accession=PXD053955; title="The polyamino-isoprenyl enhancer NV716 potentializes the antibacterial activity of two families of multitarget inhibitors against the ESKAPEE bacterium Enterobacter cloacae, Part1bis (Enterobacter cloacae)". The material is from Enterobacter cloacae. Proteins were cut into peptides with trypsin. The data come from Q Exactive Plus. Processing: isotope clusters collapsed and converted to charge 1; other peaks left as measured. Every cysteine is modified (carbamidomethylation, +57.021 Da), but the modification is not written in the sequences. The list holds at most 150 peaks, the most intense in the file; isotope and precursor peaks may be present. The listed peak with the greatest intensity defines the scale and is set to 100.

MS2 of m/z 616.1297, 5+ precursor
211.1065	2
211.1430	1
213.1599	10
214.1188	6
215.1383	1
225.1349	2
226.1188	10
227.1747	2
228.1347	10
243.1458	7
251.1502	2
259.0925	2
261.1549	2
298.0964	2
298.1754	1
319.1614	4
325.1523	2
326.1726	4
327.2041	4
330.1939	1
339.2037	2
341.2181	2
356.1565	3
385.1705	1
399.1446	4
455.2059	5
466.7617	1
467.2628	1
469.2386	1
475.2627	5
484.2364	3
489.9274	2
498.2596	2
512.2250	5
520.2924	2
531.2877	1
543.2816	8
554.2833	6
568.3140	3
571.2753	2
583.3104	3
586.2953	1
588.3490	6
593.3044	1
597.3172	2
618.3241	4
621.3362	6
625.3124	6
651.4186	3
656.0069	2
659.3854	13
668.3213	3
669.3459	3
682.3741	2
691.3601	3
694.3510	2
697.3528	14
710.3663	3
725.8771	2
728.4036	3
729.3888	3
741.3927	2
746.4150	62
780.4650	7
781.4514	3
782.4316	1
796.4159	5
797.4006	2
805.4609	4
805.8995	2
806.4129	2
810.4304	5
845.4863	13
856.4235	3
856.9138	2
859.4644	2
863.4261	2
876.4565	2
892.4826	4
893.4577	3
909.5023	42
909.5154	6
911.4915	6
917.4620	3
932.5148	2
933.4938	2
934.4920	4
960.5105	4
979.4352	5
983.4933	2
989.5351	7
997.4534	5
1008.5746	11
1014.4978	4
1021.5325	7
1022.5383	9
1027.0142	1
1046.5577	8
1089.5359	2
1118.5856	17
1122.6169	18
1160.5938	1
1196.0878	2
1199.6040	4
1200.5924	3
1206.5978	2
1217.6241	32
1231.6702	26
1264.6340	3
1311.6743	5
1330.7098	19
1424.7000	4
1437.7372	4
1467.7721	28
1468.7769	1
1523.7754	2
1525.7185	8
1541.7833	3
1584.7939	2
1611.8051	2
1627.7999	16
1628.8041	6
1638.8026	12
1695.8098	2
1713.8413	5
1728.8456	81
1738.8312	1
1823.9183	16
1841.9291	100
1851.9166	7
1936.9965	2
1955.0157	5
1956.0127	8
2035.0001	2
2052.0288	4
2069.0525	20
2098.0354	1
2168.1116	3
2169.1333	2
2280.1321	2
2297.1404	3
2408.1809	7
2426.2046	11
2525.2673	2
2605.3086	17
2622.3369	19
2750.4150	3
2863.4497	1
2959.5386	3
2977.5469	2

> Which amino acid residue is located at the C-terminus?
Residue: lysine (K).

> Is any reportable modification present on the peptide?
Yes, report deamidation on N27.

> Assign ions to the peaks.
319.1614 is y3 +N(+0.98)GK; 475.2627 is y4 +R; 588.3490 is y5 +I; 659.3854 is y6 +A; 330.1939 is y6(2+); 746.4150 is y7 +S; 845.4863 is y8 +V; 932.5148 is y9 +S; 466.7617 is y9(2+); 989.5351 is y10 +G; 1046.5577 is y11 +G; 1160.5938 is y12 +N; 1217.6241 is y13 +G; 1330.7098 is y14 +L; 1467.7721 is y15 +H; 489.9274 is y15(3+); 1627.7999 is y16 +C; 1728.8456 is y17 +T; 1841.9291 is y18 +I; 1955.0157 is y19 +I; 2069.0525 is y20 +N; 2168.1116 is y21 +V; 2297.1404 is y22 +E; 2426.2046 is y23 +E; 2525.2673 is y24 +V; 2622.3369 is y25 +P; 1311.6743 is y25(2+); 2750.4150 is y26 +K; 2977.5469 is y28 +LN; 213.1599 is b2 +VL; 327.2041 is b3 +N; 651.4186 is b6 +KPV; 780.4650 is b7 +E; 909.5023 is b8 +E; 1008.5746 is b9 +V; 1122.6169 is b10 +N; 728.4036 is y7-H2O; 729.3888 is y7-NH3; 1199.6040 is y13-H2O; 1200.5924 is y13-NH3; 725.8771 is y15-NH3(2+); 805.8995 is y16-NH3(2+); 856.4235 is y17-NH3(2+); 1823.9183 is y18-H2O; 1936.9965 is y19-H2O; 2052.0288 is y20-NH3; 2280.1321 is y22-NH3; 2408.1809 is y23-H2O; 2605.3086 is y25-NH3; 2959.5386 is y28-H2O; 892.4826 is b8-NH3; 214.1188 is VN internal; 215.1383 is IT internal; 227.1747 is II internal; 228.1347 is LN internal; 243.1458 is NK internal; 251.1502 is HL internal; 259.0925 is EE internal; 298.0964 is CH internal; 326.1726 is PVE internal; 341.2181 is NII internal; 399.1446 is TCH internal; 512.2250 is ITCH internal; 554.2833 is PVEEV internal; 668.3213 is PVEEVN internal; 467.2628 is y9(2+) iso1; 1468.7769 is y15 iso1; 1628.8041 is y16 iso1; 1956.0127 is y19 iso1

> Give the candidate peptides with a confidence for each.
VLNKPVEEVNIITCHLGNGGSVSAIRN(+0.98)GK
Conf.: probable, 95%

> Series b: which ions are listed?
b2, b3, b6, b7, b8, b9 and b10.